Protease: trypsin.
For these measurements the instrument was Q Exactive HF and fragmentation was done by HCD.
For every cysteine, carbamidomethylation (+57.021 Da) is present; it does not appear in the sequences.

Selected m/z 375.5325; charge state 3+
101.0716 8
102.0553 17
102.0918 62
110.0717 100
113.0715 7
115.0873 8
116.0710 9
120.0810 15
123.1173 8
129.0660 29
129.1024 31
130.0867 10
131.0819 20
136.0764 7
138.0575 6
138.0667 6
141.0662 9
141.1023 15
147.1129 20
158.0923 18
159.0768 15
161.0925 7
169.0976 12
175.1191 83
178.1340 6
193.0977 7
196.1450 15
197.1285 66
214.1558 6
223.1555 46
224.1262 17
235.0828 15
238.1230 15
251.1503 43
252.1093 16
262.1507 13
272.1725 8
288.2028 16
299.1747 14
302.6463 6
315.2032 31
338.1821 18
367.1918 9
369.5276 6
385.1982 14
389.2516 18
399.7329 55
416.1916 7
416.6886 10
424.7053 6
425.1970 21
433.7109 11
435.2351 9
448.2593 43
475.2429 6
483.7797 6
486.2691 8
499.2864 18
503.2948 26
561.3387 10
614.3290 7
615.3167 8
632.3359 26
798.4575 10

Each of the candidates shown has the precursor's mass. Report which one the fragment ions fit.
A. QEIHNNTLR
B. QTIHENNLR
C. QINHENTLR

Result: C, QINHENTLR.

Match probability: 99%
What each peak is: 101.0716 [a1], 102.0553 [imm. E], 110.0717 [imm. H], 158.0923 [y1-NH3], 175.1191 [y1], 214.1558 [a2], 238.1230 [b4-H2O²⁺], 288.2028 [y2], 302.6463 [b5-H2O²⁺], 338.1821 [b3-H2O], 369.5276 [parent-H2O³⁺], 385.1982 [y6²⁺], 389.2516 [y3], 433.7109 [y7-NH3²⁺], 475.2429 [b4-H2O], 486.2691 [y4-NH3], 503.2948 [y4], 614.3290 [y5-H2O], 615.3167 [y5-NH3], 632.3359 [y5]